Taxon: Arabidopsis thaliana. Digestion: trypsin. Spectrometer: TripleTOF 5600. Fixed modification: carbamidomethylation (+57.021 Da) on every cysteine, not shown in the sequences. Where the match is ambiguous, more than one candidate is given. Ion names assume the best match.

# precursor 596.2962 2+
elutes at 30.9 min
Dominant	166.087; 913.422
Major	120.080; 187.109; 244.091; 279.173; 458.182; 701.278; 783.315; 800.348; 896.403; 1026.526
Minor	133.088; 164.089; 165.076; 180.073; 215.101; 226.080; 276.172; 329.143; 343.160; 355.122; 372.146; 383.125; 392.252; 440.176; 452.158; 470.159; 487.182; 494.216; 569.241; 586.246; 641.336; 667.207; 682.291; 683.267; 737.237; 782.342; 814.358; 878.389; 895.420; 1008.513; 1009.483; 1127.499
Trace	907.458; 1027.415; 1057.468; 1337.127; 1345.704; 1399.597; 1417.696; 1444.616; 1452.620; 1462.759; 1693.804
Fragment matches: y1 +F 166.087, y2 +L 279.173, y3 +L 392.252, b2 +DV 215.101, b3 +N 329.143, b4 +E 458.182, b5 +Q 586.246, b6 +D 701.278, b7 +V 800.348, b8 +L 913.422, b9 +L 1026.526, b4-H2O 440.176, b6-H2O 683.267, b7-H2O 782.342, b7-NH3 783.315, b8-H2O 895.420, b8-NH3 896.403, b9-H2O 1008.513, b9-NH3 1009.483, a2 187.109, int NE-H2O 226.080, int NE 244.091, int VNE 343.160, immonium F 120.080
Peptide: DVNEQDVLLF
Conf.: confident
Elemental formula: C53H82N12O19
Share of listed intensity explained: 68%
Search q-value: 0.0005
Protein: ATP synthase subunit beta, chloroplastic (atpB, P19366)
Organism: Arabidopsis thaliana
Residues the ladder does not order: D1-V2